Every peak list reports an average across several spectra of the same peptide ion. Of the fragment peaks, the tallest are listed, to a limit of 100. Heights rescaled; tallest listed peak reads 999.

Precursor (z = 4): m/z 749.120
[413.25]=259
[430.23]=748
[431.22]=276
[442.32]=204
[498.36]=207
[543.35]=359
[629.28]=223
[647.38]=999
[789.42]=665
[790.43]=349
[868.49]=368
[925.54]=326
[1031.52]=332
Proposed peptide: VMQALPDVEQAVTHAC[Carbamidomethyl]VINQAAATGGDAR
Probability: 60%
Close rivals: another sequence or form (40%)
Labelled peaks: 647.38 is y7 | 789.42 is y9 +AA | 1031.52 is y11 +NQ | 430.23 is b4 | 543.35 is b5 +L | 925.54 is b17++ | 629.28 is y7-H2O | 413.25 is b4-NH3 | 431.22 is b4 iso1 | 790.43 is y9 iso1

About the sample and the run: Sample organism: Escherichia coli. Precursors were fragmented using HCD. Fragment m/z values are accurate only to about 0.5.